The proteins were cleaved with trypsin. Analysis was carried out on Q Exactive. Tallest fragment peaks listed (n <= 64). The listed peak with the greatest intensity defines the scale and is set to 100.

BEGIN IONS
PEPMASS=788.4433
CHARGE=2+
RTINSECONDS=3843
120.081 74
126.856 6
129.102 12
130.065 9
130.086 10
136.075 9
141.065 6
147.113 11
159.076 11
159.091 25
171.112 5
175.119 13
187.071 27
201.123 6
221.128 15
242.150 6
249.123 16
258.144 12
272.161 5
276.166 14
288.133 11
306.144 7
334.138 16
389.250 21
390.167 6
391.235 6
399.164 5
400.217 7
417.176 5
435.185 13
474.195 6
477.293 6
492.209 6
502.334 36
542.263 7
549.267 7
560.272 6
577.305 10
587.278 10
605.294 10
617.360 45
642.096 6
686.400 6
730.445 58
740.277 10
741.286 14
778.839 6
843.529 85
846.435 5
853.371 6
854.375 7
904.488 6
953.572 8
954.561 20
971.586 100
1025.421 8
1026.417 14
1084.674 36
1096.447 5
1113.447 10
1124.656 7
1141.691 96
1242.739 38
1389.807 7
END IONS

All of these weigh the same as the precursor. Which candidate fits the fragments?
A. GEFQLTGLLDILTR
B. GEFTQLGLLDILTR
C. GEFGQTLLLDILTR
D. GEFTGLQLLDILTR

D - GEFTGLQLLDILTR.

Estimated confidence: 99%
Assigned peaks:
- y1, 175.119
- y2, 276.166
- y3, 389.250
- y4, 502.334
- y5, 617.360
- y6, 730.445
- y7, 843.529
- y8, 971.586
- y9, 1084.674
- y10, 1141.691
- y11, 1242.739
- y12, 1389.807
- b2, 187.071
- b3, 334.138
- b4, 435.185
- b5, 492.209
- b6, 605.294
- b8, 846.435
- y8-H2O, 953.572
- y8-NH3, 954.561
- y8-H2O^2+, 477.293
- y10-NH3, 1124.656
- y12-H2O^2+, 686.400
- b4-H2O, 417.176
- b5-H2O, 474.195
- b6-H2O, 587.278
- a2, 159.076
- a3, 306.144
- internal GL, 171.112
- internal FT-CO, 221.128
- internal LQ, 242.150
- internal FT, 249.123
- internal TGL, 272.161
- internal TGLQ, 400.217
- immonium F, 120.081